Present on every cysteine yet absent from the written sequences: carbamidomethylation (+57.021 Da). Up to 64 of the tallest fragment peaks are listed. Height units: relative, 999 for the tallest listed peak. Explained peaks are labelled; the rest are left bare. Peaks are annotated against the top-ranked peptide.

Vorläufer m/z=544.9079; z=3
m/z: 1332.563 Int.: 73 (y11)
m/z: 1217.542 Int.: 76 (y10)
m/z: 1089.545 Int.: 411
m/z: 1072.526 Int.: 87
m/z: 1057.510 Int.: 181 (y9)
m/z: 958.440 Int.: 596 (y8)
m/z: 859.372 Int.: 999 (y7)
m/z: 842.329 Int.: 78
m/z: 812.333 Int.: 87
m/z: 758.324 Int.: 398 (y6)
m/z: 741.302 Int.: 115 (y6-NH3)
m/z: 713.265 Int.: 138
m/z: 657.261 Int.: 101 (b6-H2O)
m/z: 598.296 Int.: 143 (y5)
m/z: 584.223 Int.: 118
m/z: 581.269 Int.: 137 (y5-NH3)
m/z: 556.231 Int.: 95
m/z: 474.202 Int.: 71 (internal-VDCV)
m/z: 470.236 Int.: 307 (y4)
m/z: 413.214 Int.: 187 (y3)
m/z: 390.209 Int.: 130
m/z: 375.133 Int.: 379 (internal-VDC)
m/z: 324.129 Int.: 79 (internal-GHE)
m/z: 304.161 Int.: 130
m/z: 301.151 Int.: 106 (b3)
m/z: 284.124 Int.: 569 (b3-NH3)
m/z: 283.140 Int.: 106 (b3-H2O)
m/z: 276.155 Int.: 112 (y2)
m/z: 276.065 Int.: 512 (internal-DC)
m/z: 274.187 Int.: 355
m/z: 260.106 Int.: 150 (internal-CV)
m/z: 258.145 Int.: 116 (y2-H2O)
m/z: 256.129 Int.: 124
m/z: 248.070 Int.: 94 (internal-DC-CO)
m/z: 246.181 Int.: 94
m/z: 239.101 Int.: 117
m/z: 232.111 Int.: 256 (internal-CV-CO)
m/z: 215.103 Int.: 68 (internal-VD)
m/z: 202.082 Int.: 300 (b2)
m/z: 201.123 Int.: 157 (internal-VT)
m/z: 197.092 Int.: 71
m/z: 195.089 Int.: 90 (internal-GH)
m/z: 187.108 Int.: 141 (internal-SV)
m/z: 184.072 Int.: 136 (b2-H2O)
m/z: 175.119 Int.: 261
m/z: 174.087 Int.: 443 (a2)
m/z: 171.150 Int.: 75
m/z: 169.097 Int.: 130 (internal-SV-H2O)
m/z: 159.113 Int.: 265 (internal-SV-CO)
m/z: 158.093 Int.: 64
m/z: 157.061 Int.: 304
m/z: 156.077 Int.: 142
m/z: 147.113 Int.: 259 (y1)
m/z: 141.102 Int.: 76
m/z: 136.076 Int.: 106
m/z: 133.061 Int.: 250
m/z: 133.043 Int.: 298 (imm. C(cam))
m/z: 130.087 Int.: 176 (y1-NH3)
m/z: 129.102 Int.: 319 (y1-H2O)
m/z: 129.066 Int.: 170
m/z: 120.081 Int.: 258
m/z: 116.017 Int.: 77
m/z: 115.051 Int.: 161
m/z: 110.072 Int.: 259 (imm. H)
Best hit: NSVDCVVTCQGHEK
Confidence: 99%
Other possibilities: none in contention
Monoisotopic mass: 1631.7032 Da; Backbone bonds with an ion: 12 of 13; Stretches of unproven order: N1-S2

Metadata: The study covers Spodoptera frugiperda and Trichoplusia ni. The enzyme used for digestion was trypsin. Fragment m/z values are singly charged equivalents where a charge could be assigned, and as recorded otherwise.